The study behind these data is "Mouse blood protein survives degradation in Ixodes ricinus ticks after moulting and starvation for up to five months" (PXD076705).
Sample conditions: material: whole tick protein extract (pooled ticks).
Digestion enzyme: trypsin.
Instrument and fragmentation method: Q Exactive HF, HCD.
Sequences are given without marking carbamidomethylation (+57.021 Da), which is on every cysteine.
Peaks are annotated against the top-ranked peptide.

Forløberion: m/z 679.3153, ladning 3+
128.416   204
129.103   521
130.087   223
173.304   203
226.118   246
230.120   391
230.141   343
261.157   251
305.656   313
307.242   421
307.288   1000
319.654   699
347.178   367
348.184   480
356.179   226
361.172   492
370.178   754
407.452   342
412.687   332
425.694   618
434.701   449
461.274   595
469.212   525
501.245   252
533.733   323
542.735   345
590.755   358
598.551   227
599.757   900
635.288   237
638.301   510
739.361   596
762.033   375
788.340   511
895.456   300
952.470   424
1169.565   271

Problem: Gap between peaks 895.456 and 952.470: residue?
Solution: Spacing 57.014 -> glycine (G), residue mass 57.021.

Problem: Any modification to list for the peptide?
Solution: Nope.

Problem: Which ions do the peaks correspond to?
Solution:
261.157 y2
348.184 y3
461.274 y4
895.456 y8
952.470 y9
501.245 b5
638.301 b6
319.654 b6++
739.361 b7
370.178 b7++
434.701 b8++
542.735 b10++
599.757 b12++
788.340 b15++
129.103 y1-H2O
130.087 y1-NH3
361.172 b7-H2O++
425.694 b8-H2O++
469.212 b9-H2O++
533.733 b10-H2O++
590.755 b12-H2O++

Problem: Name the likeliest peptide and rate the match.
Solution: GTRGEHTESEGGVYDISNK (0.99)

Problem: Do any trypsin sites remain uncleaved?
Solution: 1, namely after R3.

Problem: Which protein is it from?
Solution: Arginine kinase (V5H503), residues 309 to 327; it is shared, with other genes numbering 1.

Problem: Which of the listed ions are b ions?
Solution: b5, b6, b7, b8, b10, b12 and b15.

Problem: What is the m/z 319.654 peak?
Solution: The peak at m/z 319.654 is the ion b6++, which here means the first 6 residues (GTRGEH), charge 2+.